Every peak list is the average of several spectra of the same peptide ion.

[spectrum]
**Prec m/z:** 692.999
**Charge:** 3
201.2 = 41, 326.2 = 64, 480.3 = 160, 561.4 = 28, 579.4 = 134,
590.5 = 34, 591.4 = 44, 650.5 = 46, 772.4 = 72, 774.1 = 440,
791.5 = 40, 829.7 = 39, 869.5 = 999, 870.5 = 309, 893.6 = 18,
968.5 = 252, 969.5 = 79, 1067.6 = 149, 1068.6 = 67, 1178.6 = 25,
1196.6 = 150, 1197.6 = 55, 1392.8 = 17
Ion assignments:
772.4: y6
774.1: y14++
869.5: y7
870.5: y7 isotope
968.5: y8
969.5: y8 isotope
1067.6: y9
1068.6: y9 isotope
1178.6: y10-H2O
1196.6: y10
1197.6: y10 isotope
1392.8: y12
Suggested sequence: SVSQEPGPVEVVPEEDHSR
Estimated confidence: good, 90%
Modifications: none; Calculated mass: 2075.9760 Da; Explained intensity: 80%

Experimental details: Material from Zea mays was analysed. Ion dissociation was performed by HCD. Low-resolution MS/MS; allow 0.5 m/z on fragment masses.